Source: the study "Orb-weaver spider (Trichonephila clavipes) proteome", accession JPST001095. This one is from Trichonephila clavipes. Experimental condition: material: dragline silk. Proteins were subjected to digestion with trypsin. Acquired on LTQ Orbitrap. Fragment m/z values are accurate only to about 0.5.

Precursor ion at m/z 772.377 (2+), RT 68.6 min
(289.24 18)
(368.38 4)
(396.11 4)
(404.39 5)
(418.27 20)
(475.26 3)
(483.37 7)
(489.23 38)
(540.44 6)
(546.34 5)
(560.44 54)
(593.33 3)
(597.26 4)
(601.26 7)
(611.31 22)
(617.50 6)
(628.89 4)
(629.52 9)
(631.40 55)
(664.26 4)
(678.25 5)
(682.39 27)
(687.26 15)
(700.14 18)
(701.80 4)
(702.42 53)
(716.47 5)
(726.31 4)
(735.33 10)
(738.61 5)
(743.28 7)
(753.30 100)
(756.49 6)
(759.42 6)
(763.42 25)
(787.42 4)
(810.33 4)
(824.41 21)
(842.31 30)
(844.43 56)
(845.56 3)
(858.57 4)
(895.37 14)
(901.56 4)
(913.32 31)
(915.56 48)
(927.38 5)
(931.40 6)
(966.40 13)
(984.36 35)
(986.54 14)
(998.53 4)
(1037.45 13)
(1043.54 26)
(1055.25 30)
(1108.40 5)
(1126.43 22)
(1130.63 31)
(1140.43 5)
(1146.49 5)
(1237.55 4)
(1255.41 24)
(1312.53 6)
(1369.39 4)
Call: GLGGESGAAAAAAAAEGGR, 50% or GIGGESGAAAAAAAAEGGR, 50%
Measured neutral mass: 1542.739 Da
Ions assigned for the first candidate:
289.24  y3
396.11  b5-H2O
418.27  y4
483.37  b6-H2O
489.23  y5
540.44  b7-H2O
560.44  y6
601.26  a8
611.31  b8-H2O
629.52  b8
631.40  y7
682.39  b9-H2O
687.26  y17^2
700.14  b9
702.42  y8
753.30  b10-H2O
756.49  y9-NH3
763.42  precursor-H2O^2
824.41  b11-H2O
842.31  b11
844.43  y10
845.56  y10 M+1
895.37  b12-H2O
913.32  b12
915.56  y11
966.40  b13-H2O
984.36  b13
986.54  y12
1037.45  b14-H2O
1043.54  y13
1108.40  b15-H2O
1126.43  b15
1130.63  y14
1237.55  b16-H2O
1255.41  b16
1312.53  b17